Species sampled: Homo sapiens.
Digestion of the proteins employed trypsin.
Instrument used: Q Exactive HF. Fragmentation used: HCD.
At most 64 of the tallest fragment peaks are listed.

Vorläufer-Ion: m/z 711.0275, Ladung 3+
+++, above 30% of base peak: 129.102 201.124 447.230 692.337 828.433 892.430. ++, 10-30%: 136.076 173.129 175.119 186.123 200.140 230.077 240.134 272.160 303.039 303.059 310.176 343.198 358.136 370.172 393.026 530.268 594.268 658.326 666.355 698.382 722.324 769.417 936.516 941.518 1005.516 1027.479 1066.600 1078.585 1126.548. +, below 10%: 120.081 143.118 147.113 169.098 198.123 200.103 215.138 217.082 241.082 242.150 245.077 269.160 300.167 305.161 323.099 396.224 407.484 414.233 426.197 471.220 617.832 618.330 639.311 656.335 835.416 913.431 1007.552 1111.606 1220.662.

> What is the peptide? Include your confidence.
  DNQLQEGKNVIGLQM(ox)GTNR [0.99]

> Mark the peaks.
  175.119 y1
  230.077 b2
  300.167 int. GKN
  358.136 b3
  447.230 y4
  471.220 b4
  530.268 y5-CH4SO
  594.268 y5
  658.326 y6-CH4SO
  722.324 y6
  828.433 y8-CH4SO
  835.416 y7
  892.430 y8
  913.431 b8
  941.518 y9-CH4SO
  1005.516 y9
  1027.479 b9
  1126.548 b10

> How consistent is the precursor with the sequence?
Error +5.6 ppm vs. calculated m/z 711.0235.